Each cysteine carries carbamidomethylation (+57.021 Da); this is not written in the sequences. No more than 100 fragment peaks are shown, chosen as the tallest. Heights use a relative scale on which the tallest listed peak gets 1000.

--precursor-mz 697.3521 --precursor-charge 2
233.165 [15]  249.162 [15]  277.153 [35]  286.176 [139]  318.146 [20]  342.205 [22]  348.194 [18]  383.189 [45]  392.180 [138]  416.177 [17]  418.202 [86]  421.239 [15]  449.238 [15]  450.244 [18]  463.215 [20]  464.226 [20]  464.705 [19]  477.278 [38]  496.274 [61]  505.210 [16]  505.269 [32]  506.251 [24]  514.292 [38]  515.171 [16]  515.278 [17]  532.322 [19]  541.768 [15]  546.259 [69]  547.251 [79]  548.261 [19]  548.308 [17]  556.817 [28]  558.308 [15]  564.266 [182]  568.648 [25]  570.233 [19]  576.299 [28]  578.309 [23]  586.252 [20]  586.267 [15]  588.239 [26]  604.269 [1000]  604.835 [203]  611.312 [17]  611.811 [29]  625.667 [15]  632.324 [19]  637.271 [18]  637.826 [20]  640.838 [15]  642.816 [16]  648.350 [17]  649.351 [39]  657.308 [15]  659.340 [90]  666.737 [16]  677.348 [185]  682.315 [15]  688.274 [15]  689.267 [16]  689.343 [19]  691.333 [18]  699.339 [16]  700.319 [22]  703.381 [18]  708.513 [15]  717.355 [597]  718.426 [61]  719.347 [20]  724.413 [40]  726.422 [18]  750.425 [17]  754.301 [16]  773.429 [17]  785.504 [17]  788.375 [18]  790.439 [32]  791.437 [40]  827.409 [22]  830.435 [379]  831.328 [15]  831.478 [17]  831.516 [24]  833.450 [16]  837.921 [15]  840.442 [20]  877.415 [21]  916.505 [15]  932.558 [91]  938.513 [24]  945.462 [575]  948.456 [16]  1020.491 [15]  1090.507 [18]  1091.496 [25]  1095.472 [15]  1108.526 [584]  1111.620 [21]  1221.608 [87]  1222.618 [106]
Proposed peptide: TAIYDLLGEENR 0.99
Modified residues: none
Monoisotopic mass: 1392.6885 Da
Precursor error: +0.8 ppm
Backbone bonds with an ion: 8 of 11
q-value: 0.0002
Measured neutral mass: 1392.690 Da
Termini: one end was not made by the enzyme
Residues whose order the peaks leave open: T1-A2, E10-R12
Assignments: internal IY-CO = 249.162; internal IY = 277.153; b3 = 286.176; internal DLL = 342.205; internal AIY = 348.194; internal IYD = 392.180; y3 = 418.202; b4 = 449.238; internal AIYD = 463.215; y8-H2O++ = 464.226; internal IYDL = 505.269; b5-H2O = 546.259; y4 = 547.251; b5 = 564.266; y5-H2O = 586.252; y5 = 604.269; y10++ = 611.312; y11-H2O++ = 637.826; a6 = 649.351; b6-H2O = 659.340; b6 = 677.348; y6-H2O = 699.339; y6-NH3 = 700.319; y6 = 717.355; b7 = 790.439; y7 = 830.435; y8 = 945.462; y9-H2O = 1090.507; y9-NH3 = 1091.496; y9 = 1108.526; y10 = 1221.608; y10 iso1 = 1222.618

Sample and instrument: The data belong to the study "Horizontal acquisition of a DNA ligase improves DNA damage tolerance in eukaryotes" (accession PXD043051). The sample derives from Adineta vaga. Sample conditions: material: whole animal soluble protein extract. Peptides were generated by digestion with trypsin. Instrument for these spectra: timsTOF Pro.